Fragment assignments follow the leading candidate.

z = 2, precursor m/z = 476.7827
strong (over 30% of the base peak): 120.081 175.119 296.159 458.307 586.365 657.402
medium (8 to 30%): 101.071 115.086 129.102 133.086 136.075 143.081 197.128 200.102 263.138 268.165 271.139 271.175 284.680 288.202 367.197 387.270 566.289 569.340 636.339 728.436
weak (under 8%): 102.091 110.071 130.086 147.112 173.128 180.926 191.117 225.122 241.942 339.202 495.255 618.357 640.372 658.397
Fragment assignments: [(175.119, "y1 +R"), (288.202, "y2 +I"), (387.270, "y3 +V"), (458.307, "y4 +A"), (586.365, "y5 +Q"), (657.402, "y6 +A"), (728.436, "y7 +A"), (225.122, "b2 +(-17.03)-QL"), (296.159, "b3 +A"), (367.197, "b4 +A"), (495.255, "b5 +Q"), (566.289, "b6 +A"), (271.175, "y2-NH3"), (569.340, "y5-NH3"), (640.372, "y6-NH3"), (197.128, "a2"), (268.165, "a3"), (339.202, "a4"), (115.086, "internal-AA-CO"), (143.081, "internal-AA"), (200.102, "internal-AQ"), (271.139, "internal-AAQ"), (101.071, "imm Q")]
Sequence: (-17.03)-QLAAQAVIR 99%
Elemental formula: C42H73N13O12; Calculated mass: 951.5502 Da; Mass error: +0.7 ppm; Bond coverage: 7 of 8; Observed mass: 951.551 Da; Order not shown by the fragments: Q1-L2

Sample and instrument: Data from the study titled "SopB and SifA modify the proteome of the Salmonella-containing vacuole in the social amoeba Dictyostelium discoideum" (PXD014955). The study's record names Dictyostelium discoideum and Salmonella enterica subsp. enterica serovar Typhimurium str. 14028S. Sample details: fraction: gel slice 2. The peptides result from digestion with trypsin. Instrument: Q Exactive, HCD.